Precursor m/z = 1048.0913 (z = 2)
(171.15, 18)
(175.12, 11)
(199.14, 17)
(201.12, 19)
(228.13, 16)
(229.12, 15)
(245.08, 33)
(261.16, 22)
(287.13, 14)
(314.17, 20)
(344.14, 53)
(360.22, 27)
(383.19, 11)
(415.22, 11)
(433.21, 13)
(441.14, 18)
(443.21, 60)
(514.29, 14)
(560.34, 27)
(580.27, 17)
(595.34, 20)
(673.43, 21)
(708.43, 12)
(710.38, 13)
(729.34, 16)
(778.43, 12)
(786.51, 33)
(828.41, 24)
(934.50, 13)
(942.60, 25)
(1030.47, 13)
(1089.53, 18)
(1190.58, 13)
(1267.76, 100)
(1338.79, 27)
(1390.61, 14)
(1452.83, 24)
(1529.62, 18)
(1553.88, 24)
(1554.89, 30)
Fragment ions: y3 +GGK at 261.16, y4 +V at 360.22, y6 +SL at 560.34, y7 +L at 673.43, y8 +L at 786.51, y10 +GV at 942.60, y13 +PLD at 1267.76, y14 +A at 1338.79, y15 +N at 1452.83, y16 +T at 1553.88, b2 +VV at 199.14, b3 +D at 314.17, b4 +E at 443.21, b8 at 828.41, a2 at 171.15, a4 at 415.22, internal VT at 201.12, internal EV at 229.12, internal DE at 245.08, internal TNA at 287.13, internal VDE at 344.14, internal PLDG at 383.19, internal PLDGVL at 595.34, y16 M+1 at 1554.89
ID: VVDEVTNAPLDGVLLSLVGGK
ID confidence: high
Close rivals: none in contention
Error: +5.2 ppm | Backbone bonds with an ion: 13 of 20 | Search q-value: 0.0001

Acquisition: The proteins underwent trypsin digestion. The fragmentation method was HCD.